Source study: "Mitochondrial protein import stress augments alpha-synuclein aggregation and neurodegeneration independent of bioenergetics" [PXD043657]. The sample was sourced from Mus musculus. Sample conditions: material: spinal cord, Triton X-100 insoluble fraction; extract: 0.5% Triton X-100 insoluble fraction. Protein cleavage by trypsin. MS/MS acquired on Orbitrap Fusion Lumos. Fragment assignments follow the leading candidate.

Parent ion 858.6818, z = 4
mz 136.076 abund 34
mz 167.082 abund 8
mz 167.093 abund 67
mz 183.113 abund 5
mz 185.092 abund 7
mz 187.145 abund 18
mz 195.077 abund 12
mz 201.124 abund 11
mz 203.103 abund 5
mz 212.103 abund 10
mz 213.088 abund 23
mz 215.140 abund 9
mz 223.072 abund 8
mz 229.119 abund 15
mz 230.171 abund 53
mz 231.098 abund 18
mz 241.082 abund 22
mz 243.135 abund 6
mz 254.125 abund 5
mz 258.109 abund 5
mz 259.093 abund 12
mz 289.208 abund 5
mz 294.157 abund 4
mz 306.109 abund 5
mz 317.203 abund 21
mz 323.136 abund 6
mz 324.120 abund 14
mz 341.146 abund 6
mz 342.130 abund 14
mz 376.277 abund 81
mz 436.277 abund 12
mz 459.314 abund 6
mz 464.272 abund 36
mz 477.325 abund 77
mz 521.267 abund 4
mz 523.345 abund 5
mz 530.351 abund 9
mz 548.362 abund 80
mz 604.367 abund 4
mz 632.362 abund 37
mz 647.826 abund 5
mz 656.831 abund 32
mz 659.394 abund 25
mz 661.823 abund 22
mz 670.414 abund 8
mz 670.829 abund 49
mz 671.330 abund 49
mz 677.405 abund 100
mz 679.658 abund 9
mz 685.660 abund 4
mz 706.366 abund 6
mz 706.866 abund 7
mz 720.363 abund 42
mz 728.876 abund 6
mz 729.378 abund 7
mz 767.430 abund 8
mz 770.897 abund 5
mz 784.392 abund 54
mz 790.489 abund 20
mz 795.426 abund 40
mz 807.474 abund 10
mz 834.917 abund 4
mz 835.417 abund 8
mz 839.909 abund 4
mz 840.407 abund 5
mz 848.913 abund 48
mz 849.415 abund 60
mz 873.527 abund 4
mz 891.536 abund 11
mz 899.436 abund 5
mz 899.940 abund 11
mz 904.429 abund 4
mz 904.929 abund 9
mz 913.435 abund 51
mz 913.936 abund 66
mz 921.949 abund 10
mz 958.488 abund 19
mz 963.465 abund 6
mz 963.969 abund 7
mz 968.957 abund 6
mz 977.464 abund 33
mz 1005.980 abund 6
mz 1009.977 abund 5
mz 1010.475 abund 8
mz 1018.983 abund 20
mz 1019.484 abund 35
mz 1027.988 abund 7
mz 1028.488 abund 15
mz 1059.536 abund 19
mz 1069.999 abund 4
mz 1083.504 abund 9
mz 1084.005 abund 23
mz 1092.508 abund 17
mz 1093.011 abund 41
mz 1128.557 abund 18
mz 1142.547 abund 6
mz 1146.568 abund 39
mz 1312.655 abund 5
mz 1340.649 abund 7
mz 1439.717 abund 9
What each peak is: y1 +K(tmt) at 376.277, y2 +T at 477.325, y3 +A at 548.362, y4 +E at 677.405, y5 +I at 790.489, y6 +T at 891.536, b1 +(tmt)-S at 317.203, b2 +F at 464.272, b4 +PA at 632.362, b5 +Y at 795.426, b6 +Y at 958.488, b7 +T at 1059.536, b8 +S at 1146.568, b9 +H(cam) at 1340.649, b9(2+) at 670.829, b10 +V at 1439.717, b10(2+) at 720.363, b11(2+) +Q at 784.392, b12(2+) +E at 848.913, b13(2+) +E at 913.435, b14(2+) +Q at 977.464, b15(2+) +T at 1027.988, b16(2+) +E at 1092.508, y2-18 at 459.314, y3-18 at 530.351, y4-18 at 659.394, y6-18 at 873.527, b8-18 at 1128.557, b9-18(2+) at 661.823, b12-18(2+) at 839.909, b12-17(2+) at 840.407, b13-18(2+) at 904.429, b13-17(2+) at 904.929, b14-17(2+) at 968.957, b15-18(2+) at 1018.983, b15-17(2+) at 1019.484, b16-18(2+) at 1083.504, b16-17(2+) at 1084.005, a1 at 289.208, a2 at 436.277, a4 at 604.367, a5 at 767.430, a9 at 1312.655, int TI-28 at 187.145, int EV-28 at 201.124, int TE-28 at 203.103, int TE-18 at 213.088, int TI at 215.140, int EV at 229.119, int TE at 231.098, int EE-18 at 241.082, int IE at 243.135, int QE at 258.109, int EE at 259.093, int H(cam)V at 294.157, Y immonium at 136.076, whole tag at 230.171, b9(2+)+i at 671.330, b12(2+)+i at 849.415, b13(2+)+i at 913.936, b15(2+)+i at 1028.488, b16(2+)+i at 1093.011
Proposed sequence: (tmt)-SFPAYYTSH(cam)VQEEQTEVEETIEATK(tmt) (90%)
Theoretical neutral mass: 3430.6822 Da | Precursor mass error: +4.6 ppm | Explained intensity: 82% | Bond coverage: 21 of 24 | Protein: Neurofilament light polypeptide (Nefl, P08551) | Observed mass: 3430.698 Da